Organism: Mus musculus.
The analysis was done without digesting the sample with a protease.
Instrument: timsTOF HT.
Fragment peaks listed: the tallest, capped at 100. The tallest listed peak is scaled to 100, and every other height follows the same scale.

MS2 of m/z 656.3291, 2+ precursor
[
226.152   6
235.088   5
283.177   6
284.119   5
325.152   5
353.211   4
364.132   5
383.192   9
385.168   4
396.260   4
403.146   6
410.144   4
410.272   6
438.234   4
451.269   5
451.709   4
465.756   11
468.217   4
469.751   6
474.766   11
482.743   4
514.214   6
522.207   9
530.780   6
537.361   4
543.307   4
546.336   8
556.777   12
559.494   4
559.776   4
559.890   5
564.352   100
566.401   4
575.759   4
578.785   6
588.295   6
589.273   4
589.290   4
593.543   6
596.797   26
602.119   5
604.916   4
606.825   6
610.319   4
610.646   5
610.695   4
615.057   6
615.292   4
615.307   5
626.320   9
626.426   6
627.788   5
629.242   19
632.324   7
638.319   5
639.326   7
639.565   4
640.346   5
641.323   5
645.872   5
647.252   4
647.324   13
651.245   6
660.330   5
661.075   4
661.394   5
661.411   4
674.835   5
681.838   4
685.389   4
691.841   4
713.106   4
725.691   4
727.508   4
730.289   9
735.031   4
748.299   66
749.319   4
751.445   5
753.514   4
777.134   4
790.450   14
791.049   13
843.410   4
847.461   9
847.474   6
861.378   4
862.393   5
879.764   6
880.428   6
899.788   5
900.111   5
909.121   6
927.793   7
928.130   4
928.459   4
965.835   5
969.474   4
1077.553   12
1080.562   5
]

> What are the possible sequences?
1. GPKPALPEGTEDT (0.99)

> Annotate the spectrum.
564.35: b6
748.30: y7
596.80: b12++
629.24: internal PEGTED
790.45: b8
647.32: p-H2O++
1077.55: b11
474.77: b10++
465.76: b10-H2O++
847.46: b9
522.21: y5
730.29: y7-H2O
546.34: b6-H2O
403.15: internal GTED
651.25: y6
514.21: internal PEGTE
283.18: b3
530.78: b11-NH3++
364.13: y3
451.27: b5
661.41: b7
861.38: y8